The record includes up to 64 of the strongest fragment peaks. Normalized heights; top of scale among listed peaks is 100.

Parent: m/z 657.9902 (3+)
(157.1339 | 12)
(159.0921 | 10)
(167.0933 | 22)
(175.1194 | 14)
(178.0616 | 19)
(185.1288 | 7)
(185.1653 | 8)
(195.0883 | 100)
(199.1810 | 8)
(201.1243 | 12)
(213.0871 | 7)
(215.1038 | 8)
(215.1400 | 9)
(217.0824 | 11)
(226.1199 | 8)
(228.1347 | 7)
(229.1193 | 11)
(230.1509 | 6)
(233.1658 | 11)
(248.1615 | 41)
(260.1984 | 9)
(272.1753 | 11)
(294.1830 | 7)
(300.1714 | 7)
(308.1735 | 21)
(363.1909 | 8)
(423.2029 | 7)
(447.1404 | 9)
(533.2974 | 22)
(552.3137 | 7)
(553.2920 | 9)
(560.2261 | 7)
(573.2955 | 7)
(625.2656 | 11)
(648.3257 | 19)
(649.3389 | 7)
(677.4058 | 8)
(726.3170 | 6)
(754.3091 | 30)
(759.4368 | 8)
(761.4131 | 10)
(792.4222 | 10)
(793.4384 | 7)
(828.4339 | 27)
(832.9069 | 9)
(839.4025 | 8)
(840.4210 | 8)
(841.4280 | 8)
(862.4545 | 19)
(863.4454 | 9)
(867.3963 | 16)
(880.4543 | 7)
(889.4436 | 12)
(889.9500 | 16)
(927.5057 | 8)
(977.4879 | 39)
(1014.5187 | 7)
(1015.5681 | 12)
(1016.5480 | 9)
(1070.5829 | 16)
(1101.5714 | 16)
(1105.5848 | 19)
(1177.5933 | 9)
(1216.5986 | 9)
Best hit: GHIN[Deamidated]SDEIKDTIDGLN[Deamidated]TK (98%)
PTMs: deamidation on N4 and deamidation on N16
Theoretical neutral mass: 1970.9433 Da
Precursor error: +2.8 ppm
Bond coverage: 13 of 17
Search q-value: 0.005
Precursor neutral mass: 1970.949 Da
Order taken from the database: G1-H2, S5-D6, G14-L15, T17-K18
Peaks accounted for:
195.0883,b2+
248.1615,y2+
977.4879,y9+
754.3091,b7+
533.2974,y5+
167.0933,a2+
308.1735,b3+
648.3257,y6+
862.4545,y8+
1105.5848,y10+
867.3963,b8+
889.9500,y16++ 13C
201.1243,int IN[Deamidated]-CO
889.4436,y16++
229.1193,int IN[Deamidated]
217.0824,int DT
625.2656,b6+
761.4131,y7+
447.1404,int N[Deamidated]SDE
832.9069,y15++
215.1400,int TI
553.2920,y10++
839.4025,a8+
363.1909,y3+
423.2029,b4+
880.4543,y16-H2O++
230.1509,y2-H2O+
726.3170,a7+

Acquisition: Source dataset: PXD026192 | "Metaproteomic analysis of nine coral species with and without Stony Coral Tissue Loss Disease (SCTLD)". Recorded for this sample: organism: Pseudodiploria clivosa; material: coral nubbin (tissue with skeleton). Protein digestion was performed with trypsin. Note that the instrument was Orbitrap Fusion Lumos.